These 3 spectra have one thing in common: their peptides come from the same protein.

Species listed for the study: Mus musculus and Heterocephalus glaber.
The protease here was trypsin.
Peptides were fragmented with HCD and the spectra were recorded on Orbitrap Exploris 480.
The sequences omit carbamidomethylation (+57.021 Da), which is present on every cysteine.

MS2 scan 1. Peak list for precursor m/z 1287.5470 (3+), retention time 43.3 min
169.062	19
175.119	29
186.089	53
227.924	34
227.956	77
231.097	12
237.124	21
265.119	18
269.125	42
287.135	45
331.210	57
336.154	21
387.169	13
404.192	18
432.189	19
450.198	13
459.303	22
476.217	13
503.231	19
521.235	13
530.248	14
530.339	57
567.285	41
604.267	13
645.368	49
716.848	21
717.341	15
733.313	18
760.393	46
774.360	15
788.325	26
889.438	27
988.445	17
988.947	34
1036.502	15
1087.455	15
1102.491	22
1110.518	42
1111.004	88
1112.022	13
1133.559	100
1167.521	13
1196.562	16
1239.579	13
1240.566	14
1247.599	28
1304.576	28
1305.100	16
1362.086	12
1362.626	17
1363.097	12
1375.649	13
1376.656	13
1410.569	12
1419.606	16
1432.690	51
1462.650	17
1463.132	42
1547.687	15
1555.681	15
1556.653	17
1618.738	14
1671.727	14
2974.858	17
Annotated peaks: 175.119 = y1 +R, 331.210 = y3 +GV, 459.303 = y4 +K, 530.339 = y5 +A, 645.368 = y6 +D, 760.393 = y7 +D, 889.438 = y8 +E, 1036.502 = y9 +F, 1133.559 = y10 +P, 567.285 = y10²⁺, 1247.599 = y11 +N, 1375.649 = y13 +GA, 1432.690 = y14 +G, 716.848 = y14²⁺, 1547.687 = y15 +N(+0.98), 774.360 = y15²⁺, 1618.738 = y16 +A, 988.445 = y20²⁺, 1110.518 = y22²⁺ +PF, 1167.521 = y23²⁺ +N, 1555.681 = y30²⁺, 186.089 = b2 +GQ, 287.135 = b3 +T, 450.198 = b4 +Y, 521.235 = b5 +A, 1410.569 = y28-NH3²⁺, 169.062 = b2-NH3, 269.125 = b3-H2O, 432.189 = b4-H2O, 503.231 = b5-H2O, 604.267 = b6-H2O, 733.313 = b7-H2O, 231.097 = int TE, 237.124 = int TY-CO, 265.119 = int TY, 336.154 = int TYA, 988.947 = y20²⁺ iso1, 1376.656 = y13 iso1
Possible peptides:
1. GQTYATEWSDDESGNPFGGNEAN(+0.98)GGANPFEDDAKGVR (0.99)

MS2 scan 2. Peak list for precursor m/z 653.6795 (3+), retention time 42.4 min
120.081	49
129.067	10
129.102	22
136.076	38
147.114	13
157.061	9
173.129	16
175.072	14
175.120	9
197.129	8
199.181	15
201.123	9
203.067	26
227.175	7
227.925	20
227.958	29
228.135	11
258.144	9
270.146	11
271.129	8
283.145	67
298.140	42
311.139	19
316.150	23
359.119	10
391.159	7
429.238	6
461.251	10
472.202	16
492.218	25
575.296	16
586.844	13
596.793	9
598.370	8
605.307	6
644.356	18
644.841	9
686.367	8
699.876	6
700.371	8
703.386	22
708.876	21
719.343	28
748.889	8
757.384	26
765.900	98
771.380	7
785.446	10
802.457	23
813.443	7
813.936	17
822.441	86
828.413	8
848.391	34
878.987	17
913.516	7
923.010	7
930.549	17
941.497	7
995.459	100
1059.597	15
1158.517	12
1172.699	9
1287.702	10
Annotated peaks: 147.114 = y1 +K, 461.251 = y3 +WQ, 575.296 = y4 +N, 703.386 = y5 +K, 802.457 = y6 +V, 930.549 = y7 +K, 1059.597 = y8 +E, 1172.699 = y9 +L, 586.844 = y9²⁺, 1287.702 = y10 +D, 644.356 = y10²⁺, 708.876 = y11²⁺ +E, 765.900 = y12²⁺ +N, 822.441 = y13²⁺ +L, 878.987 = y14²⁺ +L, 203.067 = b2 +N(+0.98)S, 316.150 = b3 +L, 429.238 = b4 +L, 129.102 = y1-H2O, 258.144 = y2-NH3, 686.367 = y5-NH3, 785.446 = y6-NH3, 913.516 = y7-NH3, 699.876 = y11-H2O²⁺, 700.371 = y11-NH3²⁺, 757.384 = y12-NH3²⁺, 813.443 = y13-H2O²⁺, 813.936 = y13-NH3²⁺, 298.140 = b3-H2O, 175.072 = a2, 173.129 = int SL-CO, 199.181 = int LL-CO, 201.123 = int SL, 227.175 = int LL, 228.135 = int LN, 359.119 = int NED, 472.202 = int LNED
Possible peptides:
1. N(+0.98)SLLNEDLEKVKNWQK (0.98)

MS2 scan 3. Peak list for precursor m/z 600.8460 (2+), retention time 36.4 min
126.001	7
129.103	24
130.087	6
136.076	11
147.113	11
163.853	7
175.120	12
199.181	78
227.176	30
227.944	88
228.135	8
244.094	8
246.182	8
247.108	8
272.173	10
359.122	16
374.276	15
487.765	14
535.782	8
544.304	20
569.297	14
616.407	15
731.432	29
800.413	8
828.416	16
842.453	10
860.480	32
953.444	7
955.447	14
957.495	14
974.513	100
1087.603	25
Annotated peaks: 147.113 = y1 +K, 246.182 = y2 +V, 374.276 = y3 +K, 616.407 = y5 +LE, 731.432 = y6 +D, 860.480 = y7 +E, 974.513 = y8 +N, 487.765 = y8²⁺, 1087.603 = y9 +L, 544.304 = y9²⁺, 227.176 = b2 +LL, 129.103 = y1-H2O, 130.087 = y1-NH3, 842.453 = y7-H2O, 957.495 = y8-NH3, 199.181 = a2, 228.135 = int LN, 244.094 = int NE, 359.122 = int NED
Possible peptides:
1. LLNEDLEKVK (0.99)

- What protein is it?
  Protein kinase C and casein kinase substrate in neurons protein 1 (Pacsin1, Q61644, Mus musculus).

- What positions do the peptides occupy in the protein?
  NSLLNEDLEKVKNWQK (100-115), LLNEDLEKVK (102-111), GQTYATEWSDDESGNPFGGNEANGGANPFEDDAKGVR (350-386).

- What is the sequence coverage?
  In residues: 53 of 441, or 12%.